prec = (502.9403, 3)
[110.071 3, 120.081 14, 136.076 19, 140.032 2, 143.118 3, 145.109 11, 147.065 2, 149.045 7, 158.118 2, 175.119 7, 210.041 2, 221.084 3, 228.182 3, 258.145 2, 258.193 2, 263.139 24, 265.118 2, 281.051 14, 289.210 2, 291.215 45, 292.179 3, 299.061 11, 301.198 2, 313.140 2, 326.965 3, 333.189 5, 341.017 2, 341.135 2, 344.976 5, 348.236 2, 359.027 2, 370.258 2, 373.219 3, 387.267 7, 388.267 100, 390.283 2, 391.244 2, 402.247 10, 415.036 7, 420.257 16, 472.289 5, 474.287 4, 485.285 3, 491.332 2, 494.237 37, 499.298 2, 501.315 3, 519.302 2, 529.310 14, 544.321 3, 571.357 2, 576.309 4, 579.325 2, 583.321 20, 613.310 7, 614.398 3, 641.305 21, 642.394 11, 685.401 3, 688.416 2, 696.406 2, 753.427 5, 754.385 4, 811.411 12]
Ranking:
#1 (+144.10)-FSDFLGLYEK(+144.10) (confidence 0.99)
Modified residues: an iTRAQ 4-plex tag on the N-terminus and an iTRAQ 4-plex tag on K10 | Formula: C67[13C]6H107N13[15N]2O19 | Calculated mass: 1505.8010 Da | Share of listed intensity explained: 43% | Cleavages seen: 8 of 9 | Protein match: Sorting nexin-1 (Snx1, Q9WV80) | Protein positions: 187-196 | Measured neutral mass: 1505.799 Da
Peak annotations: 291.215 is y1 +K(+144.10), 420.257 is y2 +E, 583.321 is y3 +Y, 696.406 is y4 +L, 753.427 is y5 +G, 292.179 is b1 +(+144.10)-F, 494.237 is b3 +SD, 641.305 is b4 +F, 754.385 is b5 +L, 811.411 is b6 +G, 402.247 is y2-H2O, 613.310 is a4, 120.081 is immonium F, 136.076 is immonium Y, 145.109 is tag ion

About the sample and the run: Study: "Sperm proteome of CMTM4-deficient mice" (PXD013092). The material is from Mus musculus. Conditions of this sample: material: sperm; itraq mix: Cmtm4 knockout and wild type. Cleavage enzyme: trypsin. The experiment used Q Exactive as its mass spectrometer.